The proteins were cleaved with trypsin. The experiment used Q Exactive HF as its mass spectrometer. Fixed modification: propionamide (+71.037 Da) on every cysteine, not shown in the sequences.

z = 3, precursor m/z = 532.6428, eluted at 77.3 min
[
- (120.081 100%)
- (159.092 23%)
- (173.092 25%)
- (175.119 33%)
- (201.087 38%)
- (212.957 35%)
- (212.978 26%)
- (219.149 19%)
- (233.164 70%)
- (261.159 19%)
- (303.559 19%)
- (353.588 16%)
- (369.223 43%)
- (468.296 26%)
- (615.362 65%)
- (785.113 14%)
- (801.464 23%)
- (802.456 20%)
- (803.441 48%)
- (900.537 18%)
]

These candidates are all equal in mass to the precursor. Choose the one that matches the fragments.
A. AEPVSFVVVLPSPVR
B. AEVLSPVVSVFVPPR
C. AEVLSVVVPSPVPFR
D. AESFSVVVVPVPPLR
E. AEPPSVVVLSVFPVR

Best fit: B
Count of matched b and y ions: 2 for A, 7 for B, 3 for C, 2 for D and 2 for E.

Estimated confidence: confident, 99%
Annotated peaks: [(120.081, "imm F"), (615.362, "y5"), (369.223, "y3"), (201.087, "b2"), (175.119, "y1"), (468.296, "y4"), (173.092, "a2"), (801.464, "y7"), (900.537, "y8")]